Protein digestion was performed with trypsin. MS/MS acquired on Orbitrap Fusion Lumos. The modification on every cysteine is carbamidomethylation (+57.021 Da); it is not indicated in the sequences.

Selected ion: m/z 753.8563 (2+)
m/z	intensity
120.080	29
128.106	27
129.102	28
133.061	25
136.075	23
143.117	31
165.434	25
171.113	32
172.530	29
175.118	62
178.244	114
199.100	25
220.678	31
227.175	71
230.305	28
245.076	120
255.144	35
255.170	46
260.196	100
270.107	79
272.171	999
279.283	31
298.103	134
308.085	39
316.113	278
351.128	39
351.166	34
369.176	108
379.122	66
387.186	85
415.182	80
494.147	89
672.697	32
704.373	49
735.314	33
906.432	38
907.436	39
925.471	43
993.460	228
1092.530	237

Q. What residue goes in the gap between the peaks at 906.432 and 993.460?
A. The distance between the peaks is 87.028, which fits the residue mass of serine (S), 87.032.

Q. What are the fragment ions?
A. 272.171 is y2; 316.113 is b3; 1092.530 is y10; 993.460 is y9; 298.103 is b3-H2O; 245.076 is b2; 387.186 is a4; 415.182 is b4; 270.107 is GDP internal; 175.118 is y1; 704.373 is y6; 907.436 is y8 iso1; 906.432 is y8; 255.144 is y2-NH3; 171.113 is AV internal; 143.117 is AV-CO internal; 120.080 is immonium F

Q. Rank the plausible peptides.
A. EDAVVSSDFLGDPR
Estimated confidence: 99%
Runners-up: n/a